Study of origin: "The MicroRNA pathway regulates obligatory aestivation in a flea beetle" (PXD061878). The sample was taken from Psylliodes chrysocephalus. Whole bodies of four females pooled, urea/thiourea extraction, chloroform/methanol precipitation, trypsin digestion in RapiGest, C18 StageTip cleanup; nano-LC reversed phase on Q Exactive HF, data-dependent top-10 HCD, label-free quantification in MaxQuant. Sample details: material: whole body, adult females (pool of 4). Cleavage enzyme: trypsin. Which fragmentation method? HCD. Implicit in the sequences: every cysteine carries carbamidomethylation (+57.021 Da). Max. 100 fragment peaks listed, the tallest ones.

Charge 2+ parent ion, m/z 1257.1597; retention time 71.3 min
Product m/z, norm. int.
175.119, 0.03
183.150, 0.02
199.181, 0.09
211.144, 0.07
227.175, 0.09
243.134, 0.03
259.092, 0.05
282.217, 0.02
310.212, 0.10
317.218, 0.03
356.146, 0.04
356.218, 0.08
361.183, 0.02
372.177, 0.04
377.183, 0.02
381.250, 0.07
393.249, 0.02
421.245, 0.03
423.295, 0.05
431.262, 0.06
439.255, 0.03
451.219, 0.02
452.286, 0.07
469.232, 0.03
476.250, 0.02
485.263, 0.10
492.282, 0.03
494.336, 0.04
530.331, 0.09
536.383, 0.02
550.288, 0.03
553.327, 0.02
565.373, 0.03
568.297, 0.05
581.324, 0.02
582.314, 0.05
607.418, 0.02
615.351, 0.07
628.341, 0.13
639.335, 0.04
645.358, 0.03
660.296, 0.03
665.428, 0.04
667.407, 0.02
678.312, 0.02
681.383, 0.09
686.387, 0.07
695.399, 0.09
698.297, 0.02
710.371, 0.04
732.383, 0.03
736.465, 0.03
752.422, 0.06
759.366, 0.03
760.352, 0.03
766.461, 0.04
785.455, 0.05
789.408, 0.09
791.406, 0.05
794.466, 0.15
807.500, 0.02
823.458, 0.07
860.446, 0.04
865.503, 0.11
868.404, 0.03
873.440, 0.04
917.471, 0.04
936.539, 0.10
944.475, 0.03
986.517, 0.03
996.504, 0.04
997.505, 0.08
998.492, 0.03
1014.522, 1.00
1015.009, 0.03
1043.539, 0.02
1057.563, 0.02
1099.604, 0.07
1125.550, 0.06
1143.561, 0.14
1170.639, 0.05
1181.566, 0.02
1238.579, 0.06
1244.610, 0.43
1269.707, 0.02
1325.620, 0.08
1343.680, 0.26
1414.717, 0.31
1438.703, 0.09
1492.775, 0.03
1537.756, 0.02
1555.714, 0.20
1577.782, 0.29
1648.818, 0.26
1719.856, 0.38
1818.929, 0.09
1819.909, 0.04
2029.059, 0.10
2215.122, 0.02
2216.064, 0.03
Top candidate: LIEEPLVAAYAVTEPGAGSDVNGLK
How sure: secure
Not ruled out: n/a
Modifications: none
Monoisotopic mass: 2512.3061 Da
Precursor error: -0.5 ppm
Backbone bonds with an ion: 21 of 24
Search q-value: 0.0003
Marked peaks:
183.150	int. PL-CO
199.181	a2
211.144	int. PL
227.175	b2
243.134	int. IE
259.092	int. EE
310.212	int. PLV
317.218	y3
356.146	int. EEP
356.218	b3
372.177	int. IEE
377.183	int. AAYA
381.250	int. PLVA
431.262	y4
439.255	int. EPLV
452.286	int. PLVAA
469.232	int. IEEP
485.263	b4
530.331	y5
582.314	b5
615.351	int. PLVAAY
645.358	y6
667.407	a6
695.399	b6
732.383	y7
789.408	y8
794.466	b7
860.446	y9
865.503	b8
917.471	y10
936.539	b9
996.504	y11-H2O
1014.522	y11
1099.604	b10
1125.550	y12-H2O
1143.561	y12
1170.639	b11
1244.610	y13
1269.707	b12
1343.680	y14
1414.717	y15
1577.782	y16
1648.818	y17
1719.856	y18
1818.929	y19
2029.059	y21